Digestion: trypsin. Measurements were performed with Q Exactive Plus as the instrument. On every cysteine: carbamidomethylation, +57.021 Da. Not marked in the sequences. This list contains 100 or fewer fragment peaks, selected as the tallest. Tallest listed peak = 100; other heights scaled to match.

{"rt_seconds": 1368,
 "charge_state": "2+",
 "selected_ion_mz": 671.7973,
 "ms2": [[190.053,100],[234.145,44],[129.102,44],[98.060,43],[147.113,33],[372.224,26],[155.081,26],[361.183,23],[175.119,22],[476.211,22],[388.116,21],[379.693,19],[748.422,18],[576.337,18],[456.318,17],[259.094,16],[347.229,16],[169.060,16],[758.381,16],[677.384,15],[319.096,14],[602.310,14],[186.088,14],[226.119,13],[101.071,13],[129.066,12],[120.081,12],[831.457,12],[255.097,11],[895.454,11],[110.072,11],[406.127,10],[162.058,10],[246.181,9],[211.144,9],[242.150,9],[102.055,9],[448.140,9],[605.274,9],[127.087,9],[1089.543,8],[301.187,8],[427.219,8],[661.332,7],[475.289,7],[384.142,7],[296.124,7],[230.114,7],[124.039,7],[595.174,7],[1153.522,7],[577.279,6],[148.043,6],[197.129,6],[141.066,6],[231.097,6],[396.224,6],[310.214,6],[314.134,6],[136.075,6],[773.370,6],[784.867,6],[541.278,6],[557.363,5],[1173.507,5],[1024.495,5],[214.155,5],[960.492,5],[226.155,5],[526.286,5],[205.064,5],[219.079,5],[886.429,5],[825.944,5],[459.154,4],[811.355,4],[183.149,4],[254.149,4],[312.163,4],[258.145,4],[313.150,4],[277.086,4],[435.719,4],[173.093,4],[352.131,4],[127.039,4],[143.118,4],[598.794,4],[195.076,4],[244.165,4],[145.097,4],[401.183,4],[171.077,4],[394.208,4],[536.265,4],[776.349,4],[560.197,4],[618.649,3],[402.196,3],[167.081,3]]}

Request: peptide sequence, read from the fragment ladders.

For the precursor at m/z 671.7973 in charge state 2+, the neutral mass is 1341.580 Da.

y series | from C-terminus | start H2O + H+ (19.018):
y1 147.113: +128.095 = K
y2 234.145: +87.032 = S
y3 347.229: +113.084 = L/I
y4 475.289: +128.060 = Q
y5 576.337: +101.048 = T
y6 677.384: +101.047 = T
y7 748.422: +71.038 = A
y8 895.454: +147.032 = M(+15.99)
y9 1024.495: +129.041 = E
Between the last y ion and the whole peptide (MH+): 318.09 = a gap, not read here

b ions read from the N-terminal end; the starting point is a proton (1.007):
b1 190.053: +189.046 = M(+15.99) with the terminal +42.01
b2 319.096: +129.043 = E
b3 448.140: +129.044 = E
b4 595.174: +147.034 = M(+15.99)

Calculated mass 1341.579 Da; matched peptide (ac)-M(ox)EEM(ox)ATTQISK. Telling L from I takes more than these masses.

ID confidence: 0.99
Ion assignments: 190.053: b1 | 234.145: y2 | 129.102: y1-H2O | 147.113: y1 | 388.116: int(EEM(ox)-H2O) | 748.422: y7 | 576.337: y5 | 347.229: y3 | 677.384: y6 | 319.096: b2 | 101.071: Imm-Q | 831.457: y8-CH4SO | 255.097: b2-CH4SO | 895.454: y8 | 406.127: int(EEM(ox)) | 162.058: a1 | 102.055: Imm-E | 448.140: b3 | 1089.543: y10-CH4SO | 475.289: y4 | 384.142: b3-CH4SO | 595.174: b4 | 577.279: y10^2 | 1024.495: y9 | 402.196: int(ATTQ)